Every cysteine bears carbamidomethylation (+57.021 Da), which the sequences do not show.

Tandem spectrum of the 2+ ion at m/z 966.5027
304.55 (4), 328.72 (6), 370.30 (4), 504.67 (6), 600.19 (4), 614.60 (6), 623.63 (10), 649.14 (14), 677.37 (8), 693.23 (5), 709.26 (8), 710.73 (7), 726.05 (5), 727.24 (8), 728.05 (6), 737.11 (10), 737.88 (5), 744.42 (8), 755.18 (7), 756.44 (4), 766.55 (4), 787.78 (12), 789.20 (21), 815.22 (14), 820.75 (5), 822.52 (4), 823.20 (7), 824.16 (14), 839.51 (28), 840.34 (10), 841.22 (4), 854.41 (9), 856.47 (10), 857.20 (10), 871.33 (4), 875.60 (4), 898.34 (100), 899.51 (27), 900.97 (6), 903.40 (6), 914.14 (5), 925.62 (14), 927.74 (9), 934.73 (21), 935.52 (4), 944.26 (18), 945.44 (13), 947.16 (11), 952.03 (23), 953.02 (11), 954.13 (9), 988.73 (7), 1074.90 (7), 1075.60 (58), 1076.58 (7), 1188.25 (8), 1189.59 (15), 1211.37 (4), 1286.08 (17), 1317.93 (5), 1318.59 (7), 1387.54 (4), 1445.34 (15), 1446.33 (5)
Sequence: SQSLAQELLPVM(ox)DSLER, good
Molecular formula: C81H138N22O30S | Monoisotopic mass: 1930.9670 Da | Intensity explained: 22% | Cleavages seen: 4 of 16 | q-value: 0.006 | Protein match: Protein GrpE (grpE, A0A2T5ILN4) | Location: 72-88 | Neutral mass: 1930.991 Da
What each peak is: 726.05 (b7-18), 727.24 (b7-17), 744.42 (b7), 815.22 (y14(2+)), 857.20 (b8), 944.26 (y8-18), 945.44 (y8-18 iso1), 1075.60 (y9), 1076.58 (y9 iso1), 1445.34 (y12), 1446.33 (y12 iso1)

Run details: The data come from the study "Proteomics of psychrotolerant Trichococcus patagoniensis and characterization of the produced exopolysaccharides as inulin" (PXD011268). Derived from Trichococcus patagoniensis. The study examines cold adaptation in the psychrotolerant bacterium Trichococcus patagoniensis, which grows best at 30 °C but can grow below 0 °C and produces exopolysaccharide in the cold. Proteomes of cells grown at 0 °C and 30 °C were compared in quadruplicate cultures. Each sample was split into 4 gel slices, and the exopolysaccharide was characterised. Sample conditions: strain: DSM 18806T; material: cells; treatment: growth at 30 °C; extract: French press lysate, in-gel tryptic digest; fraction: gel slice d. The digestion used trypsin. Recorded with CID fragmentation (instrument: LTQ Orbitrap). Fragments were measured at unit resolution, so match them within 0.5 m/z.